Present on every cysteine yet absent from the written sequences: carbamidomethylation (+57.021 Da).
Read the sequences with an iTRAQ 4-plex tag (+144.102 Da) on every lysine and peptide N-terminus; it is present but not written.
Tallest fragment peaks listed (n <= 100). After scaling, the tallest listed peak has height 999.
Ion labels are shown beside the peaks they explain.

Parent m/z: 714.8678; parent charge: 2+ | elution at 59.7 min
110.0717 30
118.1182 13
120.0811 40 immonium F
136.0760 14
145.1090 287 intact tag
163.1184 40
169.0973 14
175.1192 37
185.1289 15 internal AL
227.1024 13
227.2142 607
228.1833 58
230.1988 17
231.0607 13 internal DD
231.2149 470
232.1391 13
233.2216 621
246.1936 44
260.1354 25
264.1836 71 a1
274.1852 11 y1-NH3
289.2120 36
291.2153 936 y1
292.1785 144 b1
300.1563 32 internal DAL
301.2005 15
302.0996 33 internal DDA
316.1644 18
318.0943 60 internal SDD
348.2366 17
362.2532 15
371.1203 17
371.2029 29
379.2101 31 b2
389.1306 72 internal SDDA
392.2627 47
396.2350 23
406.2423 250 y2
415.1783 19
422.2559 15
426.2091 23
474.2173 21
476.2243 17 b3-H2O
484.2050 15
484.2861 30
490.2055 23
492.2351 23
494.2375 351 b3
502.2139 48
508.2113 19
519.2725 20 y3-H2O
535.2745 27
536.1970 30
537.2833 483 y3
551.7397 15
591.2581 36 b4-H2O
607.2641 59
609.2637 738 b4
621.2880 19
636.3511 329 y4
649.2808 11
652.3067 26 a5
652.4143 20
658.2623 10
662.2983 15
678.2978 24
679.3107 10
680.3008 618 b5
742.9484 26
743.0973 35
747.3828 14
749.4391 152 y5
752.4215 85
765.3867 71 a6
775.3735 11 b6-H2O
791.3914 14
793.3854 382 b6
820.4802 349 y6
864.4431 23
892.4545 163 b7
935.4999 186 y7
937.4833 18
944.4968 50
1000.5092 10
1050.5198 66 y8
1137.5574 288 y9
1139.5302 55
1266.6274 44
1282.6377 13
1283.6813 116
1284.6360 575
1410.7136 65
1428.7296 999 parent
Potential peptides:
- FSDDALVMDK (prob. 0.99)
Chemical formula: C57[13C]6H101N13[15N]2O20S | Precursor error: +0.0 ppm | Matched intensity: 65% | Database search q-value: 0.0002 | Stretches of unproven order: none

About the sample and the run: organism=Neisseria gonorrhoeae. Conditions of this sample: material: cells; medium: GC agar; time: 20 h growth; extract: whole-cell lysate, tryptic peptides; itraq channels: reference strain ATCC 49226 (114) and three cephalosporin-resistant clinical isolates (115, 116, 117). Peptides were produced with trypsin as the protease. The measurements were made on Q Exactive.